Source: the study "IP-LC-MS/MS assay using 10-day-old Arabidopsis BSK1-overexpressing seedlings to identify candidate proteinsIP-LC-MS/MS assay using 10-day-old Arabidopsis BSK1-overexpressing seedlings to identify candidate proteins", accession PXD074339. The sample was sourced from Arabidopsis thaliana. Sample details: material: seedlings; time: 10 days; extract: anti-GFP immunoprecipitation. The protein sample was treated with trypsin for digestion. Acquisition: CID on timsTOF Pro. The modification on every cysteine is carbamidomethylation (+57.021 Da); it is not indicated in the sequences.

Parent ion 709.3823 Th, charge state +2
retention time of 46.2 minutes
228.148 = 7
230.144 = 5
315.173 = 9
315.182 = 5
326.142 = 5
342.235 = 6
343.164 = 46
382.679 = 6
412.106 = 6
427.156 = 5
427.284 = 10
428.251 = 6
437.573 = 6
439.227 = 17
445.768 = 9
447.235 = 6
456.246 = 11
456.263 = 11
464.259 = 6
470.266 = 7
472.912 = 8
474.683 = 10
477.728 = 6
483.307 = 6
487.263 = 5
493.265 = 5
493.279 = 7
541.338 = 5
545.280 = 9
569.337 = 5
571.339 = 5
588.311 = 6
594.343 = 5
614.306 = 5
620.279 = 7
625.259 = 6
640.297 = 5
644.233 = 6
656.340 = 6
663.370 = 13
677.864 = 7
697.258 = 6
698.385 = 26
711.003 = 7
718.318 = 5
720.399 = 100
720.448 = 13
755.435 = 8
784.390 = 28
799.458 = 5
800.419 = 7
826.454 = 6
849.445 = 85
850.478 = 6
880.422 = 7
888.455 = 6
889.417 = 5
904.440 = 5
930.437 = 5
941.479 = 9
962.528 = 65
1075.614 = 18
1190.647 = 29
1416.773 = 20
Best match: LNDLLMLLTVASD [0.35]
Neutral mass: 1416.750 Da
Interpreted peaks:
315.173: a3
326.142: b3-NH3
343.164: b3
428.251: a4
439.227: b4-NH3
456.246: b4
541.338: a5
569.337: b5
849.445: y8
962.528: y9
1075.614: y10
1190.647: y11